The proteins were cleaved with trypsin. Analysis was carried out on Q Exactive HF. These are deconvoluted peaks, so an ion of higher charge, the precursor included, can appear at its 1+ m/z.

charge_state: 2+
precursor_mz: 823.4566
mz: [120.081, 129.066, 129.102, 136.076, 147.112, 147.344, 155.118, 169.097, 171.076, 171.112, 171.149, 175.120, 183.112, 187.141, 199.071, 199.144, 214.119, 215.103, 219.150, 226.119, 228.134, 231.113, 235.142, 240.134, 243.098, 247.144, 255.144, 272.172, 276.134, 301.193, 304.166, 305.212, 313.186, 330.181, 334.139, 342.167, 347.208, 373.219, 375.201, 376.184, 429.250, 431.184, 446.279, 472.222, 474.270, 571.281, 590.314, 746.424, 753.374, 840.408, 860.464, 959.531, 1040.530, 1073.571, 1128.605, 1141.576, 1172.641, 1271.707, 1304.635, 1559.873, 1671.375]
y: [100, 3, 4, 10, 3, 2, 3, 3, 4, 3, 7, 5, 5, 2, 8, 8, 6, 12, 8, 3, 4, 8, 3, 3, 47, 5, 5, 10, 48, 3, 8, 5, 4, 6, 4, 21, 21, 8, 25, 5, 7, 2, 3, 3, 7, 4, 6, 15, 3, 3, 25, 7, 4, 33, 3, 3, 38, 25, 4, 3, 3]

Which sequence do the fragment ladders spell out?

Converting the precursor at m/z 823.4566 (2+) to neutral mass gives 1644.899 Da.

y series read C-terminus first; origin at water plus a proton (19.018):
y1 175.120: +156.102 = R
y2 272.172: +97.052 = P
y3 373.219: +101.047 = T
y(n) 746.424: +373.205 = a gap that this step does not resolve
y(n) 860.464: +114.040 = N
y(n) 959.531: +99.067 = V
y(n) 1073.571: +114.040 = N
y(n) 1172.641: +99.070 = V
y(n) 1271.707: +99.066 = V
Remaining mass between the last y ion and MH+: 374.20 = a gap that this step does not resolve

b series, N-terminal end first, starting from the mass of a proton (1.007):
b(n) 129.066: +128.059 = possibly Q, or A + G
b(n) 276.134: +147.068 = F
b(n) 375.201: +99.067 = V
b(n) 474.270: +99.069 = V

Putting the steps together: [128.059]FVVVNVN[373.205]TPR. This is not a full sequence.

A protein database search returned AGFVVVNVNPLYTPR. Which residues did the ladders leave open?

The gap of 128.059 is AG, calculated 128.059.
The gap of 373.205 is PLY, calculated 373.200.
The whole peptide comes to 1644.899 Da, against 1644.899 measured.

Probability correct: 99%
Peak annotations:
120.081	F immonium
276.134	b3
1172.641	y10
1073.571	y9
375.201	b4
1271.707	y11
860.464	y7
347.208	a4
746.424	y6
272.172	y2
136.076	Y immonium
219.150	int(FV-CO)
373.219	y3
199.144	int(VV)
304.166	int(GFV)
959.531	y8
171.149	int(VV-CO)
474.270	b5
214.119	int(VN)
175.120	y1
255.144	y2-NH3
247.144	int(FV)
313.186	int(VVN)
446.279	a5
129.066	b2